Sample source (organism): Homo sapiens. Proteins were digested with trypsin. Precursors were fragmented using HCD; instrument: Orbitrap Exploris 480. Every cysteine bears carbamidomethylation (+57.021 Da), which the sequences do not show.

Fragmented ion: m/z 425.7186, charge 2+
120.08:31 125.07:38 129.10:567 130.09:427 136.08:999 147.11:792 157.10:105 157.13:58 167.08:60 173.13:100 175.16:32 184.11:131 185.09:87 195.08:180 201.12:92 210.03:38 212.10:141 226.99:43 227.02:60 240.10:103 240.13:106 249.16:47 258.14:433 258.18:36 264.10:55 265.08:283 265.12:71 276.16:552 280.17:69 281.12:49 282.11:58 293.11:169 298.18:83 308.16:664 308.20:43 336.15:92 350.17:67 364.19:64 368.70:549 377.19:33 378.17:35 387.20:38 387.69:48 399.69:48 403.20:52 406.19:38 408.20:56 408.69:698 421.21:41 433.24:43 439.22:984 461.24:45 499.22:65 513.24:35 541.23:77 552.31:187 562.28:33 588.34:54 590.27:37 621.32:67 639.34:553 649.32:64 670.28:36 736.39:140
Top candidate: NPSIYEK, probability 99%
Formula: C38H59N9O13; Monoisotopic mass: 849.4232 Da; Error: -0.7 ppm; Intensity explained: 71%; Cleavages seen: 6 of 6; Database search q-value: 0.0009; Protein match: SAP30-binding protein (SAP30BP, Q9UHR5)
Ion assignments: 129.10 [y1-H2O]; 130.09 [y1-NH3]; 136.08 [immonium Y]; 147.11 [y1]; 157.10 [internal-PS-CO]; 167.08 [internal-PS-H2O]; 173.13 [internal-SI-CO]; 184.11 [a2]; 185.09 [internal-PS]; 195.08 [b2-NH3]; 201.12 [internal-SI]; 212.10 [b2]; 258.14 [y2-H2O]; 265.12 [internal-YE-CO]; 276.16 [y2]; 280.17 [internal-PSI-H2O]; 281.12 [b3-H2O]; 282.11 [b3-NH3]; 293.11 [internal-YE]; 298.18 [internal-PSI]; 364.19 [internal-SIY]; 368.70 [y6²⁺]; 406.19 [internal-IYE]; 421.21 [y3-H2O]; 439.22 [y3]; 461.24 [internal-PSIY]; 552.31 [y4]; 621.32 [y5-H2O]; 639.34 [y5]; 736.39 [y6]